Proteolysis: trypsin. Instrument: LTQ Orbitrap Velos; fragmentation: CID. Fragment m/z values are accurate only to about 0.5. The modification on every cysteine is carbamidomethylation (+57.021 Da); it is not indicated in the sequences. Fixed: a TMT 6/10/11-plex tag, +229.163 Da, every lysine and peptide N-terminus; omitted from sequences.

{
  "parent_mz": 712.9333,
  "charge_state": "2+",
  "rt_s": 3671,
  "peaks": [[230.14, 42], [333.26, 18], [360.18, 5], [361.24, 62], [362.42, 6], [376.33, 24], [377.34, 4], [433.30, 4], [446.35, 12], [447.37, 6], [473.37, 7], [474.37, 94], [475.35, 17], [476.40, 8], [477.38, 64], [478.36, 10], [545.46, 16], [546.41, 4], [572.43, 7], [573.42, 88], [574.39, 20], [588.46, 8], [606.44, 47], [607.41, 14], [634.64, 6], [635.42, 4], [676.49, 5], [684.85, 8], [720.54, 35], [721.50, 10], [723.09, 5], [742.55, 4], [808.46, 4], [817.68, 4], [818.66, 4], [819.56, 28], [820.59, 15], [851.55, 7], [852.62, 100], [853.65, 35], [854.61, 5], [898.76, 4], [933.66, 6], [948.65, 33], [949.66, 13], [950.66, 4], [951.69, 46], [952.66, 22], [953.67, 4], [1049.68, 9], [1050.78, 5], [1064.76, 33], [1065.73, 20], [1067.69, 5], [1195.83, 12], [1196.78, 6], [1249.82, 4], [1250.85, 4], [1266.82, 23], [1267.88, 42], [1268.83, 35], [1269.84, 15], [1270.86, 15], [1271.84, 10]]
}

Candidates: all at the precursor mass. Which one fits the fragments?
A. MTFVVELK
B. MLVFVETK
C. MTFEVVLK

Answer B: MLVFVETK.

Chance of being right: 99%
Annotated peaks:
y1 376.33
y2 477.38
y3 606.44
y5 852.62
y6 951.69
y7 1064.76
b1 361.24
b2 474.37
b3 573.42
b4 720.54
b5 819.56
b6 948.65
b7 1049.68
y3-H2O 588.46
y6-H2O 933.66
a1 333.26
a2 446.35
a3 545.46
b1 iso1 362.42
y1 iso1 377.34
b2 iso1 475.35
y2 iso1 478.36
b3 iso1 574.39
y3 iso1 607.41
b4 iso1 721.50
b5 iso1 820.59
y5 iso1 853.65
b6 iso1 949.66
y6 iso1 952.66
b7 iso1 1050.78
y7 iso1 1065.73